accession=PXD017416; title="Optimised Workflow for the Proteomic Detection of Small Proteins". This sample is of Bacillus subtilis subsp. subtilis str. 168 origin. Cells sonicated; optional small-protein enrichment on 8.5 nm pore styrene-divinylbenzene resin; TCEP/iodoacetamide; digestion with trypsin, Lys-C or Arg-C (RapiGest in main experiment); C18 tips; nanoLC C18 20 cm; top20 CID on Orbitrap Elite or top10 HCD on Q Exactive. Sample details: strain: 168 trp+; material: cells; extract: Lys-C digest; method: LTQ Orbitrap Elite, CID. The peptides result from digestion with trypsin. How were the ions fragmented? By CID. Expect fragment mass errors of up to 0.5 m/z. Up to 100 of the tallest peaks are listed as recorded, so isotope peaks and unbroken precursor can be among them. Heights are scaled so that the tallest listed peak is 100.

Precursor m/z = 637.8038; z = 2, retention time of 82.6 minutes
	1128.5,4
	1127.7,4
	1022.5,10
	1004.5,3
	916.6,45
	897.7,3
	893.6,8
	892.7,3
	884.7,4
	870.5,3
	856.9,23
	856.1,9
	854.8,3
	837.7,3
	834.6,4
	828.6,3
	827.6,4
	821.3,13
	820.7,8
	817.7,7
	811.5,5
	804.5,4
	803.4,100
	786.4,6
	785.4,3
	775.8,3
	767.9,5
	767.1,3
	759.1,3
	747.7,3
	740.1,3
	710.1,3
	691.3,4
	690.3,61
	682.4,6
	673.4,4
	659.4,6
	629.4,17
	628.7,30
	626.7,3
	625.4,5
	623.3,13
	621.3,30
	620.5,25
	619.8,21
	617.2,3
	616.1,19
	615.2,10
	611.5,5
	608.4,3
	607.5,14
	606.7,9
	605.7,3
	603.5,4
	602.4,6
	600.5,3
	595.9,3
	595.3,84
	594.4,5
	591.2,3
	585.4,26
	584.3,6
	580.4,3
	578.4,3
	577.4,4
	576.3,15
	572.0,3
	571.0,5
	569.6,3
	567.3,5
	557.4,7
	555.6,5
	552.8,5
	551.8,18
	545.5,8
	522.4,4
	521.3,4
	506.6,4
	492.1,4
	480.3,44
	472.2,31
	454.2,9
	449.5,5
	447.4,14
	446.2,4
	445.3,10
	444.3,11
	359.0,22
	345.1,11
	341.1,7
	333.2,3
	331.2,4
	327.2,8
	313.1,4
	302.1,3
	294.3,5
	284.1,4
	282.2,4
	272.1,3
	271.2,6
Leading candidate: N[Deamidated]GWILNENGEK, very high
Formula: C55H83N15O20 | Intensity explained: 41% | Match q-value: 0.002
Assigned peaks: y3 333.2, y4 447.4, y5 576.3, y6 690.3, y7 803.4, y8 916.6, y9++ 551.8, b3 359.0, b4 472.2, b5 585.4, b10 1128.5, y7-H2O 785.4, y7-NH3 786.4, b3-H2O 341.1, b4-H2O 454.2, b5-H2O 567.3, b6-NH3 682.4, a3 331.2, a4 444.3, parent-H2O++ 628.7, y5 isotope 577.4, y6 isotope 691.3, y7 isotope 804.5